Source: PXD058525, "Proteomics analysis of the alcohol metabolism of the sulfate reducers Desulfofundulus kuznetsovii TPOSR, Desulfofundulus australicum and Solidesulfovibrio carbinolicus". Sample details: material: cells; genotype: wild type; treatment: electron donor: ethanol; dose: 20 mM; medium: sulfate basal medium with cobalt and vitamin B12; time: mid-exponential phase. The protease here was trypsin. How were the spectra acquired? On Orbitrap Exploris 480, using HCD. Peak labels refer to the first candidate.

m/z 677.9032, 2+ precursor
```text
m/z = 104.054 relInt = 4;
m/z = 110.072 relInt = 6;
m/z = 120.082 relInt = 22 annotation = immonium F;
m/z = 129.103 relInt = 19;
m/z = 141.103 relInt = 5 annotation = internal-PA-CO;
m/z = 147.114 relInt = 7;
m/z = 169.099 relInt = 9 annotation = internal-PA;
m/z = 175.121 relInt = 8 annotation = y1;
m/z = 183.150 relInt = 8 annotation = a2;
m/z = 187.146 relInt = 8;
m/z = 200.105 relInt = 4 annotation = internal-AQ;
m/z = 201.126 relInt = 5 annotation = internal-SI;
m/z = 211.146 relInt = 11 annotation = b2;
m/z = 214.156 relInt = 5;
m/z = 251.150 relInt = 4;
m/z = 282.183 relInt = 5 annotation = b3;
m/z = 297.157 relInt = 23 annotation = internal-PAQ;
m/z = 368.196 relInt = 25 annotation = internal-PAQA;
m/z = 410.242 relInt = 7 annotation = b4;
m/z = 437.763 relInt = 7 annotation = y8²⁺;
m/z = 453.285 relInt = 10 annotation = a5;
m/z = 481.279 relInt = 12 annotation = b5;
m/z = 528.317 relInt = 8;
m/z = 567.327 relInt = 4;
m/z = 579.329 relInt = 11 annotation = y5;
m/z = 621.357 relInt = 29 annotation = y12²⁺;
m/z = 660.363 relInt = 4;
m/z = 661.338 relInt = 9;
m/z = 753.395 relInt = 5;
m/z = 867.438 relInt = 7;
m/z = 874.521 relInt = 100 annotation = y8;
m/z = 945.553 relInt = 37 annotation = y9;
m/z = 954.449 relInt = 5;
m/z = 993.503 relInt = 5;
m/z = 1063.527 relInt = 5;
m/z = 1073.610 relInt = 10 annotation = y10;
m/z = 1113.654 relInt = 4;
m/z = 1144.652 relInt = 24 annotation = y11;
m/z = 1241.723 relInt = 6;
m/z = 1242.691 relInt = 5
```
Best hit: IPAQAPVVGSIFR (near certain)
PTMs: none; Monoisotopic mass: 1353.7769 Da; Precursor error: +11.0 ppm; Matched intensity: 75%; Cleavages seen: 7 of 12; Source protein: Glycosyltransferase (C3Y92_19955, A0A4P6HTP5); Protein positions: 255-267